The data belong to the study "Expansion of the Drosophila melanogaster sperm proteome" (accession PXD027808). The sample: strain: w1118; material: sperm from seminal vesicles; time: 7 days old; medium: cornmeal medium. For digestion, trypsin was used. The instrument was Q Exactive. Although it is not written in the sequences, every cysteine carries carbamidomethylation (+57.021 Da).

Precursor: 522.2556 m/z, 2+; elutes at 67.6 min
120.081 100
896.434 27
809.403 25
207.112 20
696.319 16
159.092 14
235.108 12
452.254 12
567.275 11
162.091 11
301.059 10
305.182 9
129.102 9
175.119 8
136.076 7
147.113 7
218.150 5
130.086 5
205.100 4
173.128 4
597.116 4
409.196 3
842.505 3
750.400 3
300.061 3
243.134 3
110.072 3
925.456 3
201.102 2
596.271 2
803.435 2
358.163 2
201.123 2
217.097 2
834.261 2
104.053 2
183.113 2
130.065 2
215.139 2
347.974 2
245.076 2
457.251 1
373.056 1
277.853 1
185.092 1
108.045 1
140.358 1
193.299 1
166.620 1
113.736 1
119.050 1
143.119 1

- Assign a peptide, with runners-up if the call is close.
  FSLEDFSAK [almost certain, 99%]

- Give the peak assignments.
  120.081 imm. F; 129.102 y1-H2O; 130.086 y1-NH3; 147.113 y1; 201.123 y2-NH3; 207.112 a2; 215.139 int. LE-CO; 217.097 b2-H2O; 218.150 y2; 235.108 b2; 243.134 int. LE; 245.076 int. ED; 305.182 y3; 358.163 int. LED; 452.254 y4; 567.275 y5; 696.319 y6; 809.403 y7; 896.434 y8

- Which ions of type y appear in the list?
  y1, y2, y3, y4, y5, y6, y7 and y8.